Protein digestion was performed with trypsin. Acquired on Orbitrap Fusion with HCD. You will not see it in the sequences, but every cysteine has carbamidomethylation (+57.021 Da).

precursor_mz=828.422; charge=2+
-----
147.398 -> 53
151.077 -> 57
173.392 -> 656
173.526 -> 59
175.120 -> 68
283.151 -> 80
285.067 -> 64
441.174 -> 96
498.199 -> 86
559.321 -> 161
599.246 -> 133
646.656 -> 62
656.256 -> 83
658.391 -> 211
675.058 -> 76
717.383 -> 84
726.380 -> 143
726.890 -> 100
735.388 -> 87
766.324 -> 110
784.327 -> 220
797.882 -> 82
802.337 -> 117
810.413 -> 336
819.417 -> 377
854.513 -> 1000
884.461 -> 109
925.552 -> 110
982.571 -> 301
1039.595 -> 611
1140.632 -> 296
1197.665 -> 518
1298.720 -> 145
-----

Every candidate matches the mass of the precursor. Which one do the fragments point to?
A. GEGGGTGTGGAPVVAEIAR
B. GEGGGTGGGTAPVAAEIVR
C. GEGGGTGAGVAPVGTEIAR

Answer: A

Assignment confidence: 99%
Peak labels: 175.120: y1; 441.174: b6-H2O; 498.199: b7-H2O; 559.321: y5; 599.246: b8-H2O; 658.391: y6; 726.380: y17-H2O++; 735.388: y17++; 784.327: b11-H2O; 802.337: b11; 819.417: precursor-H2O++; 854.513: y8; 925.552: y9; 982.571: y10; 1039.595: y11; 1140.632: y12; 1197.665: y13; 1298.720: y14